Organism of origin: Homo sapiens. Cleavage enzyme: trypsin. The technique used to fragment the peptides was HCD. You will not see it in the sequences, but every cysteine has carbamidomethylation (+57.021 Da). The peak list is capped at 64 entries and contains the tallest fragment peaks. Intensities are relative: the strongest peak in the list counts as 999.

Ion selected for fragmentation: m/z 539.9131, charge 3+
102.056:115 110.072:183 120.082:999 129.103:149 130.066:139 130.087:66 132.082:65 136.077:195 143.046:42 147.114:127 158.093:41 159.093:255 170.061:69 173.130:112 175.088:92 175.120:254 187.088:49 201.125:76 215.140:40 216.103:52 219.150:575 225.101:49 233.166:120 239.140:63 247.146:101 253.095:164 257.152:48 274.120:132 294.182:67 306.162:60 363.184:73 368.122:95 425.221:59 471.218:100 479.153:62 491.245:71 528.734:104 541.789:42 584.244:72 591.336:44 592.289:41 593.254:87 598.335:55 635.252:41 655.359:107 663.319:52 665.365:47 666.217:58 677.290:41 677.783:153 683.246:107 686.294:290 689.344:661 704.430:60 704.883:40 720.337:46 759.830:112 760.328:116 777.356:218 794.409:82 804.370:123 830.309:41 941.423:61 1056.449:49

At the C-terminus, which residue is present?
R, arginine.

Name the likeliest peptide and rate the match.
VFWEN[Deamidated]HDPTQGMR (almost certain, 99%)

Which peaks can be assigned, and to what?
- 175.120: y1+
- 306.162: y2+
- 363.184: y3+
- 491.245: y4+
- 592.289: y5+
- 689.344: y6+
- 804.370: y7+
- 941.423: y8+
- 471.218: y8++
- 1056.449: y9+
- 528.734: y9++
- 593.254: y10++
- 686.294: y11++
- 759.830: y12++
- 247.146: b2+
- 677.290: b5+
- 158.093: y1-NH3+
- 584.244: y10-H2O++
- 677.783: y11-NH3++
- 219.150: a2+
- 225.101: internal N[Deamidated]H-CO
- 253.095: internal N[Deamidated]H
- 368.122: internal N[Deamidated]HD
- 102.056: imm. E
- 110.072: imm. H
- 120.082: imm. F
- 159.093: imm. W
- 760.328: y12++ isotope

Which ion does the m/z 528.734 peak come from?
m/z 528.734 = y9++; the last 9 residues (NHDPTQGMR), charge 2+.